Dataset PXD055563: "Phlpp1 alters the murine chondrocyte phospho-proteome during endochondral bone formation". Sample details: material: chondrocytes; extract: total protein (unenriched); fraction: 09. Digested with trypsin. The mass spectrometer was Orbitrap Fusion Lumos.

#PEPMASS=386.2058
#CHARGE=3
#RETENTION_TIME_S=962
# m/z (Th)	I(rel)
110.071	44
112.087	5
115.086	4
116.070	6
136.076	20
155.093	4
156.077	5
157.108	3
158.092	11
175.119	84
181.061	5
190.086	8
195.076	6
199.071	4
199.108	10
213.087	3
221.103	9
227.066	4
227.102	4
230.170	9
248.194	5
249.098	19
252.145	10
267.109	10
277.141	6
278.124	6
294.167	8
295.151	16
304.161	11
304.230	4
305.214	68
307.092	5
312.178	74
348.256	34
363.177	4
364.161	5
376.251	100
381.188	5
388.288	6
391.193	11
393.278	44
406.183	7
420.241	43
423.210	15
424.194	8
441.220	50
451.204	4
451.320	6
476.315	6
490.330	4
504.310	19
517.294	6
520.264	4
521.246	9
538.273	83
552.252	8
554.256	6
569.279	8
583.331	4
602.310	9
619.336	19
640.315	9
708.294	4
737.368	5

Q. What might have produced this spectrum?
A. (tmtpro)-AQDPEHR
Confidence: 99%
Lower-ranked matches: nothing close

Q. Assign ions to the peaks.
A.
m/z 376.251: b1
m/z 175.119: y1
m/z 538.273: y4
m/z 312.178: y2
m/z 305.214: tag ion
m/z 441.220: y3
m/z 110.071: imm. H
m/z 348.256: a1
m/z 619.336: b3
m/z 504.310: b2
m/z 249.098: int(EH-H2O)
m/z 295.151: y2-NH3
m/z 423.210: y3-H2O
m/z 158.092: y1-NH3
m/z 267.109: int(EH)
m/z 199.108: int(PE-CO)
m/z 602.310: b3-NH3
m/z 521.246: y4-NH3
m/z 294.167: y2-H2O
m/z 424.194: y3-NH3
m/z 476.315: a2
m/z 112.087: imm. R-NH3
m/z 364.161: int(PEH)
m/z 227.102: int(PE)
m/z 520.264: y4-H2O
m/z 157.108: y1-H2O
m/z 213.087: int(DP)

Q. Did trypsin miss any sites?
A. No.

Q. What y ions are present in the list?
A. y1, y2, y3 and y4.